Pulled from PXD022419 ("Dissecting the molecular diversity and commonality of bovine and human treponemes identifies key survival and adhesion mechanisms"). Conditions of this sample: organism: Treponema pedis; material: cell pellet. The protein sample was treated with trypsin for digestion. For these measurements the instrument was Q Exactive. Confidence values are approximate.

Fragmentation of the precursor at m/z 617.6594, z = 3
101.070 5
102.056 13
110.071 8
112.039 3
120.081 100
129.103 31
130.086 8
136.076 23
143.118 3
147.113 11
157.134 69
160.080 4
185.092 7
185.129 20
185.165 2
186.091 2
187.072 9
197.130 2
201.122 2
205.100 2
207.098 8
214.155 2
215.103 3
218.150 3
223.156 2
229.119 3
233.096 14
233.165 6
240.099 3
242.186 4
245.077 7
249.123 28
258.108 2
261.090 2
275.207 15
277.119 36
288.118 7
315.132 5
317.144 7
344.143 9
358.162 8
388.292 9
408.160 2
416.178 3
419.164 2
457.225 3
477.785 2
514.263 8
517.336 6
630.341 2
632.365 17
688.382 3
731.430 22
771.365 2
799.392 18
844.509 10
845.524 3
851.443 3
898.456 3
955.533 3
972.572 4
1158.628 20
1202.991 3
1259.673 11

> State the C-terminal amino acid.
It is lysine (K).

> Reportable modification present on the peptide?
Nope.

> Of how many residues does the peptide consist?
Number of residues: 16.

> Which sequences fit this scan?
ALFEMTGEQIVDEIKK
Conf.: 0.99
Close rivals: n/a

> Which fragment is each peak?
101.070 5 imm(Q)
102.056 13 imm(E)
110.071 8 none
112.039 3 none
120.081 100 imm(F)
129.103 31 y1-H2O
130.086 8 y1-NH3
136.076 23 none
143.118 3 none
147.113 11 y1
157.134 69 a2
160.080 4 none
185.092 7 none
185.129 20 b2
185.165 2 none
186.091 2 none
187.072 9 internal-GE
197.130 2 none
201.122 2 none
205.100 2 internal-MT-CO
207.098 8 none
214.155 2 none
215.103 3 internal-VD
218.150 3 none
223.156 2 none
229.119 3 none
233.096 14 internal-MT
233.165 6 none
240.099 3 internal-EQ-H2O
242.186 4 internal-IK
245.077 7 internal-DE
249.123 28 internal-FE-CO
258.108 2 internal-EQ
261.090 2 internal-EM
275.207 15 y2
277.119 36 internal-FE
288.118 7 internal-TGE
315.132 5 internal-GEQ
317.144 7 none
344.143 9 internal-VDE
358.162 8 internal-DEI
388.292 9 y3
408.160 2 internal-FEM
416.178 3 internal-TGEQ
419.164 2 none
457.225 3 none
477.785 2 y8-H2O++
514.263 8 none
517.336 6 y4
630.341 2 y11++
632.365 17 y5
688.382 3 none
731.430 22 y6
771.365 2 none
799.392 18 none
844.509 10 y7
845.524 3 none
851.443 3 none
898.456 3 none
955.533 3 y8-NH3
972.572 4 y8
1158.628 20 y10
1202.991 3 none
1259.673 11 y11

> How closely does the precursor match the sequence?
The theoretical m/z is 617.6571, which gives an error of +3.7 ppm.

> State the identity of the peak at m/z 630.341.
m/z 630.341 represents y11++, namely the last 11 residues (TGEQIVDEIKK), charge 2+.

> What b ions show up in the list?
b2.

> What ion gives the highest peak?
m/z 120.081 is assigned as imm(F), that is, the immonium ion of phenylalanine.